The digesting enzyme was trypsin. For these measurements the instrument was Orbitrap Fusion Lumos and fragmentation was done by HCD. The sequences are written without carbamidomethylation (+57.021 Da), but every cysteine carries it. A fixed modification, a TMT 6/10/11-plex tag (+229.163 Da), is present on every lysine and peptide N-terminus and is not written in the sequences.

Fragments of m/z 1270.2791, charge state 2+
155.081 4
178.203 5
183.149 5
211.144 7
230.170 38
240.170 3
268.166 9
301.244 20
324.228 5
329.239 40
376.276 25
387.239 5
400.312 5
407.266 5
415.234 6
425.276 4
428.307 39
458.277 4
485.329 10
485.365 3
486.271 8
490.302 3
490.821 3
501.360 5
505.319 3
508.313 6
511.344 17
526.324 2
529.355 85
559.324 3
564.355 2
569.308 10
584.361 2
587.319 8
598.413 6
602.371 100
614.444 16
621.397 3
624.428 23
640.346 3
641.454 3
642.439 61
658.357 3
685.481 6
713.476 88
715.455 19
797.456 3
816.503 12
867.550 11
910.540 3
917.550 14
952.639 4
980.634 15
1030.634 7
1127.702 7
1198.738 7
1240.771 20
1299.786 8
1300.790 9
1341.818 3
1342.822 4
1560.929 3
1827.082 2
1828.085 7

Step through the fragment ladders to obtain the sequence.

Precursor (2+) at m/z 1270.2791: neutral mass 2538.544 Da.

Reading the y ions from the C-terminus, with water plus a proton (19.018) as the start:
y1 376.276: +357.258 = K(+229.16)
y2 505.319: +129.043 = E
y3 602.371: +97.052 = P
y4 715.455: +113.084 = L/I
y5 816.503: +101.048 = T
y6 917.550: +101.047 = T
y7 1030.634: +113.084 = L/I
y9 1240.771: +210.137 = perhaps L/I + P (order unknown)
y10 1341.818: +101.047 = T
y 1827.082: +485.264 = a gap, not read here
Between the last y ion and the whole peptide (MH+): 712.47 = a gap, not read here

The b-ion series, read from the N-terminus, with a start of 1.007 (one proton):
b1 329.239: +328.232 = V with the terminal +229.16
b2 428.307: +99.068 = V
b3 529.355: +101.048 = T
b4 642.439: +113.084 = L/I
b5 713.476: +71.037 = A
b7 867.550: +154.074 = perhaps G + P (order unknown)
b8 980.634: +113.084 = L/I
b9 1127.702: +147.068 = F
b10 1198.738: +71.036 = A
b11 1299.786: +101.048 = T

Reading, N- to C-terminus: VVTLA<gap 154.074>LFAT<gap 210.137>LTTLPEK (unresolved stretches are given as masses). Each L may be isoleucine.

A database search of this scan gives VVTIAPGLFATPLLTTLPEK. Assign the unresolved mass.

- PG: calculated 154.074, observed 154.074
- PL: calculated 210.137, observed 210.137
Calculated mass 2538.544 Da; observed 2538.544 Da.

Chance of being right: 99%
Assignments: 376.276 -> y1 | 505.319 -> y2 | 602.371 -> y3 | 715.455 -> y4 | 816.503 -> y5 | 917.550 -> y6 | 1030.634 -> y7 | 1240.771 -> y9 | 1341.818 -> y10 | 1827.082 -> y15 | 329.239 -> b1 | 428.307 -> b2 | 529.355 -> b3 | 642.439 -> b4 | 713.476 -> b5 | 867.550 -> b7 | 980.634 -> b8 | 1127.702 -> b9 | 1198.738 -> b10 | 1299.786 -> b11 | 584.361 -> y3-H2O | 511.344 -> b3-H2O | 624.428 -> b4-H2O | 301.244 -> a1 | 400.312 -> a2 | 501.360 -> a3 | 614.444 -> a4 | 685.481 -> a5 | 952.639 -> a8 | 155.081 -> int(PG) | 183.149 -> int(PL-CO) | 211.144 -> int(PL) | 268.166 -> int(PGL) | 324.228 -> int(PLL) | 415.234 -> int(PGLF) | 425.276 -> int(TPLL) | 486.271 -> int(PGLFA) | 526.324 -> int(PLLTT) | 587.319 -> int(PGLFAT) | 230.170 -> intact tag | 1300.790 -> b11 isotope | 1342.822 -> y10 isotope